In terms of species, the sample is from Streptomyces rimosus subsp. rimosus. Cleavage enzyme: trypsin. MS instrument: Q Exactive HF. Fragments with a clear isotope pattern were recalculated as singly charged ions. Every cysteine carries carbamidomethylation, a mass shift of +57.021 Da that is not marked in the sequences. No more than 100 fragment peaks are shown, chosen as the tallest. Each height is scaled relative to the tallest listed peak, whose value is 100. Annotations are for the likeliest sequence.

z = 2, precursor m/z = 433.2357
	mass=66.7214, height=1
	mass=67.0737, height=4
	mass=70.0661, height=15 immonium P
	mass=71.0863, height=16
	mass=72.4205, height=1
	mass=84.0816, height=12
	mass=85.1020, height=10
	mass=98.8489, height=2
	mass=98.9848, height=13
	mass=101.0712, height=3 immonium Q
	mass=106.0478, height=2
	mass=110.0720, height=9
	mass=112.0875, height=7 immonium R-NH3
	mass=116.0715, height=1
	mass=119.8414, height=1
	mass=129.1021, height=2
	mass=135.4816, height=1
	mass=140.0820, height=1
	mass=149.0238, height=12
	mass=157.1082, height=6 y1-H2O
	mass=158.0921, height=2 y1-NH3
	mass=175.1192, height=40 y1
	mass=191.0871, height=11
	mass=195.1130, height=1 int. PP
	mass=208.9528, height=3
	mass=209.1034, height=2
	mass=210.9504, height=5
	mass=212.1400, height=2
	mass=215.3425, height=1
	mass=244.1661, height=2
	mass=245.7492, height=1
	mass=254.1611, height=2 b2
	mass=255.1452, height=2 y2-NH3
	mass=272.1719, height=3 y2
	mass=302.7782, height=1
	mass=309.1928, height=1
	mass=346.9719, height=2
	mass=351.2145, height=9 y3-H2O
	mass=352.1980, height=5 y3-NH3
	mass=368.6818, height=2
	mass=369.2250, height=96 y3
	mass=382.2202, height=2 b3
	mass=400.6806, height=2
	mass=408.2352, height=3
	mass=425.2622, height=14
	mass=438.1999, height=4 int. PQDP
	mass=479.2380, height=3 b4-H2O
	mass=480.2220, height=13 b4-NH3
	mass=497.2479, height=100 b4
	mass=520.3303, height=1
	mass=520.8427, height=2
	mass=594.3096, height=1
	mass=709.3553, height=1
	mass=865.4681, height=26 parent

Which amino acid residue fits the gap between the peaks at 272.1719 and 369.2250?
A residue mass of 97.0528, that of proline (P), matches the observed gap of 97.0531.

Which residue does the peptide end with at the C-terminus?
The residue is arginine (R).

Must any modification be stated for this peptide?
No, none.

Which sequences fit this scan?
1. RPQDPPR: 99%

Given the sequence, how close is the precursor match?
Theory gives m/z 433.2356; the error is then +0.3 ppm.

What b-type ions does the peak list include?
b2, b3 and b4.

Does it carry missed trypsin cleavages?
No.